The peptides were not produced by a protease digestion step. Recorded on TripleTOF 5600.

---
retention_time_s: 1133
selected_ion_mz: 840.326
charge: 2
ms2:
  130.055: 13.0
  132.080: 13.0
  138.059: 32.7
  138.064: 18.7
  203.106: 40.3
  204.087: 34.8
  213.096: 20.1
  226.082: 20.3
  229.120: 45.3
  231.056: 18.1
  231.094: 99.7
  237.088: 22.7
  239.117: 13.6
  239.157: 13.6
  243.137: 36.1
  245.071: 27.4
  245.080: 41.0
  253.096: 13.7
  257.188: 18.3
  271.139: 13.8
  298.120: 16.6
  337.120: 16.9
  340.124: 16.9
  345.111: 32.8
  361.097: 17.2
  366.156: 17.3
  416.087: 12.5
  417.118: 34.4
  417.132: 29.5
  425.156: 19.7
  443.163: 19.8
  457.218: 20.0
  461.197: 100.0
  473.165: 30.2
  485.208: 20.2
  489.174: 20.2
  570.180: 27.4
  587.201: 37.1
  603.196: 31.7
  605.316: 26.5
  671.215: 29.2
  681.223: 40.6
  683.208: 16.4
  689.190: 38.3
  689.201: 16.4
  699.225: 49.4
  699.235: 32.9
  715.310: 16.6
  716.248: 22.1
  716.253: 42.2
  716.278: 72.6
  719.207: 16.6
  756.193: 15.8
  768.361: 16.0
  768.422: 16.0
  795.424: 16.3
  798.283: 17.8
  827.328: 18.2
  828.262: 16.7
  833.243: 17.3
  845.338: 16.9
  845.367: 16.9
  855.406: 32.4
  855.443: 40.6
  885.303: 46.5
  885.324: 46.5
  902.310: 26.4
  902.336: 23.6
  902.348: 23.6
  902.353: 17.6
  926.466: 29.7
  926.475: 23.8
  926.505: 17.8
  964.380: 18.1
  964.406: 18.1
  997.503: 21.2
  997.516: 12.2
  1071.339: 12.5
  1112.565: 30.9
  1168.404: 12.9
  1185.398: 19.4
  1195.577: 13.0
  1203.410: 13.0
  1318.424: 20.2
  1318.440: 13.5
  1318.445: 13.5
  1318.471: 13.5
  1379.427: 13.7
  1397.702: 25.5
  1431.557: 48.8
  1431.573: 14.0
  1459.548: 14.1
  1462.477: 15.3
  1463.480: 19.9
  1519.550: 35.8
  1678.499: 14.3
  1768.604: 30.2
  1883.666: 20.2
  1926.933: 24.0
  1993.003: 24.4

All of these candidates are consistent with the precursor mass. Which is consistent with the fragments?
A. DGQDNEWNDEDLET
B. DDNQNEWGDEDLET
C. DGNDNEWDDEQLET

(B)
Count of matched b and y ions: 3 for A, 8 for B and 2 for C.

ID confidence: near certain, 99%
Ion assignments:
231.09  y2-18
473.17  b4
570.18  b5-17
587.20  b5
699.23  b6-17
716.25  b6
885.30  b7-17
902.34  b7
964.38  y8
1185.40  b10-18
1203.41  b10
1318.45  b11
1431.56  b12
1431.57  y12-18